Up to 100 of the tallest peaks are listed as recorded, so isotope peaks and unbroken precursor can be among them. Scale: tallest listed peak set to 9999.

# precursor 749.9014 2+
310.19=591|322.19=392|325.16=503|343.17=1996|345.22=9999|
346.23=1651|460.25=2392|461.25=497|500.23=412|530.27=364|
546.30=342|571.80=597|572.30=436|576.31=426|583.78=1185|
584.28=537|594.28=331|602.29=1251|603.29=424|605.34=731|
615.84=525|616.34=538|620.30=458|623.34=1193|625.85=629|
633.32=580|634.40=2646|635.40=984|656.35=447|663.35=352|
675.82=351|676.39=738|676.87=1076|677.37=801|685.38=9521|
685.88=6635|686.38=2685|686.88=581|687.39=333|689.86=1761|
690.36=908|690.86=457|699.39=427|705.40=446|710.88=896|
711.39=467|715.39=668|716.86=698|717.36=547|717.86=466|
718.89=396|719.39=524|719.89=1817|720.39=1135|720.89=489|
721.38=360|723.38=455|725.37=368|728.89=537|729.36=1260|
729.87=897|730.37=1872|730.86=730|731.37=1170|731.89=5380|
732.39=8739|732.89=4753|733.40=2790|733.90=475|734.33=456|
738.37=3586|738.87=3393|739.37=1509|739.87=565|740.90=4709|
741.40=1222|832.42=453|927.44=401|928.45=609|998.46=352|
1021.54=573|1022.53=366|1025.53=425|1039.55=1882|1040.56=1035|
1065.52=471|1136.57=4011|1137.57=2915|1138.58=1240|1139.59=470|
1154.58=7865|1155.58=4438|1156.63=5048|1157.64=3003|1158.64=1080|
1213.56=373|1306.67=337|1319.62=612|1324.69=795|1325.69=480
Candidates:
1. Q[Deamidated]GRPVKVSGEDGLR, confident
Modifications: deamidation on Q1; Theoretical neutral mass: 1497.7900 Da; Mass error: -1.1 ppm; Bond coverage: 6 of 13; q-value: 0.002; Residues whose order the peaks leave open: G2-R3, P4-K6, V7-E10, G12-L13
Peak labels:
325.16: b_3-H2O
343.17: b_3
345.22: y_3
346.23: y_3+i
460.25: y_4
461.25: y_4+i
676.87: y_13-NH3(2+)
677.37: y_13-NH3(2+)+i
685.38: y_13(2+)
685.88: y_13(2+)+i
686.38: y_13(2+)+2i
686.88: y_13(2+)+3i
740.90: p-H2O(2+)
741.40: p-H2O(2+)+i
832.42: y_8
1021.54: b_10-H2O
1022.53: b_10-NH3
1039.55: b_10
1040.56: b_10+i
1136.57: b_11-H2O
1137.57: b_11-H2O+i
1138.58: b_11-H2O+2i
1139.59: b_11-H2O+3i
1154.58: b_11
1155.58: b_11+i
1156.63: y_11
1157.64: y_11+i
1158.64: y_11+2i
1306.67: b_13-H2O
1324.69: b_13
1325.69: b_13+i

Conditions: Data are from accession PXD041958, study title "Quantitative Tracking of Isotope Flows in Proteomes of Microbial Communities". Sample details: organism: acid mine drainage microbial community; material: biofilm; time: time point 0; setting: laboratory bioreactor, 40 °C, aerobic. The peptides come from proteins digested with trypsin. MS/MS on LTQ Orbitrap Velos, fragmentation by CID.